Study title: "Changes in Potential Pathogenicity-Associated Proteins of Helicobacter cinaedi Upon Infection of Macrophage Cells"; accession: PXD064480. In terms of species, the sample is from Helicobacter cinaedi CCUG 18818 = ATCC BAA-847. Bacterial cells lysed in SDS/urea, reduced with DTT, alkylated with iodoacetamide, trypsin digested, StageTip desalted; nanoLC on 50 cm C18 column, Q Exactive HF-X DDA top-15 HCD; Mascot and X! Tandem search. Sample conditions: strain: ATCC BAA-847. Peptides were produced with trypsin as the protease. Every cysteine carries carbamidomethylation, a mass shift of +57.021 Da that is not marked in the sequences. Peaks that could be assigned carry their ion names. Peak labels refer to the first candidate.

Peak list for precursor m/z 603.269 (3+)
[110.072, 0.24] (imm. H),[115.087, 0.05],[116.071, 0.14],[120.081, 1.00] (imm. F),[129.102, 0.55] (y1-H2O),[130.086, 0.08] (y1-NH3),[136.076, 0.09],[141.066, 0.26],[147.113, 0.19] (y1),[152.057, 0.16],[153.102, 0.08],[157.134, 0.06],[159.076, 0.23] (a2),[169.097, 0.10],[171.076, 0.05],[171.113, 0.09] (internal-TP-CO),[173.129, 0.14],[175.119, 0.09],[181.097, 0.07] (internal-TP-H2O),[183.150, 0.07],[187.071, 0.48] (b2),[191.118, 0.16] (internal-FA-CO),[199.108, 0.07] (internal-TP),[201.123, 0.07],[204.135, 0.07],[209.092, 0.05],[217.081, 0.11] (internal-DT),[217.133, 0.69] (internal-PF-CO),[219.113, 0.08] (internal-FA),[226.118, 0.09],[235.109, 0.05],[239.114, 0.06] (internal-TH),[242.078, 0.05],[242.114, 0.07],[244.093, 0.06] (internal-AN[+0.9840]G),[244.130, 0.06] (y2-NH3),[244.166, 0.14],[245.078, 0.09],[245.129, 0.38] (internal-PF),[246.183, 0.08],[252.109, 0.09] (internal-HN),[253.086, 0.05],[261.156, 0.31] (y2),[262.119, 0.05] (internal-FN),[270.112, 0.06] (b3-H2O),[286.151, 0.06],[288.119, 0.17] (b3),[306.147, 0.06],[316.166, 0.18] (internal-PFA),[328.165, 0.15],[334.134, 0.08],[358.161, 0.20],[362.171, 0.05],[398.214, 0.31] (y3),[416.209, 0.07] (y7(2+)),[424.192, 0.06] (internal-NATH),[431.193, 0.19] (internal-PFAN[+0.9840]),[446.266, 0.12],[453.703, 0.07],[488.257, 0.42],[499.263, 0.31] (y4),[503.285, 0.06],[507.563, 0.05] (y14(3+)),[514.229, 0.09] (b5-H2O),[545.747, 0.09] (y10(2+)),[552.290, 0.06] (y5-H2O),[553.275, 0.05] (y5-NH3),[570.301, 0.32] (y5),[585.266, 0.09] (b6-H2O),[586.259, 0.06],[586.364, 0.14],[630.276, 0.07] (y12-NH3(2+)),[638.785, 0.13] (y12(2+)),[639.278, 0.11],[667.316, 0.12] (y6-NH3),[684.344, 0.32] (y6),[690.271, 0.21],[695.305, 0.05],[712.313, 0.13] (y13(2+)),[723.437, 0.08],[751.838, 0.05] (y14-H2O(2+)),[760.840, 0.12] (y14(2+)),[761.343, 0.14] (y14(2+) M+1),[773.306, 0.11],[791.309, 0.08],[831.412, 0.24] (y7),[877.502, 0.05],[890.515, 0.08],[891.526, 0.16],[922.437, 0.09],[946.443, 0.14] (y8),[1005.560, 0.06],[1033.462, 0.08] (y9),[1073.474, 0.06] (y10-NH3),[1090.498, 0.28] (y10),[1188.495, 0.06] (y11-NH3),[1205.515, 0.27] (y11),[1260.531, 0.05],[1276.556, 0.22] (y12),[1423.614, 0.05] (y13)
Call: ADTPFAN[+0.9840]GSDFNATHNK, probability 0.99
Mods: deamidation on N7
Theoretical neutral mass: 1806.7809 Da
Bond coverage: 15 of 16
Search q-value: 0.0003
Protein: 5'-nucleotidase SurE (surE, A0AAI8MLN5)
Location: 220-236
Protein's organism: Helicobacter cinaedi
Measured neutral mass: 1806.785 Da
Order not shown by the fragments: A1-D2